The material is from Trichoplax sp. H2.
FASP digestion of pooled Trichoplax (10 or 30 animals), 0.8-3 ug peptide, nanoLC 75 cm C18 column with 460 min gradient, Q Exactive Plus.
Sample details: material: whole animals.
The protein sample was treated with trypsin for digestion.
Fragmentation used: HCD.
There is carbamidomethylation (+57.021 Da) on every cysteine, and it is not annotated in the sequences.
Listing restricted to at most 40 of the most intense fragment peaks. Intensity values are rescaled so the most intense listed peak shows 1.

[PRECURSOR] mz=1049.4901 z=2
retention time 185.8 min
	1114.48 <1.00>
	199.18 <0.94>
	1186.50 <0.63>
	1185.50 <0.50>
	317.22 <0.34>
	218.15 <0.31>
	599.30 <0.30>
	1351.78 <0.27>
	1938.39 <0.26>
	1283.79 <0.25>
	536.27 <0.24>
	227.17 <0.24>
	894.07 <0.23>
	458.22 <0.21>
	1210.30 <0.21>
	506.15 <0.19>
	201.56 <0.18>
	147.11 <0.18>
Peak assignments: [(147.11, "y_1+"), (199.18, "a_2+"), (218.15, "y_2+"), (227.17, "b_2+"), (317.22, "y_3+"), (506.15, "int. SCEE"), (599.30, "b_5+"), (1114.48, "y_9+"), (1185.50, "y_10+"), (1186.50, "y_10+ isotope")]
Best match: LLENESNLASCEEYEVAK
Probability: 90%
Could also be: none
Mods: only the fixed ones | Error: +4.0 ppm | Intensity explained: 71% | Bonds covered: 7 of 17 | Measured neutral mass: 2096.966 Da | Stretches of unproven order: E3-E5, S6-L8, S10-E15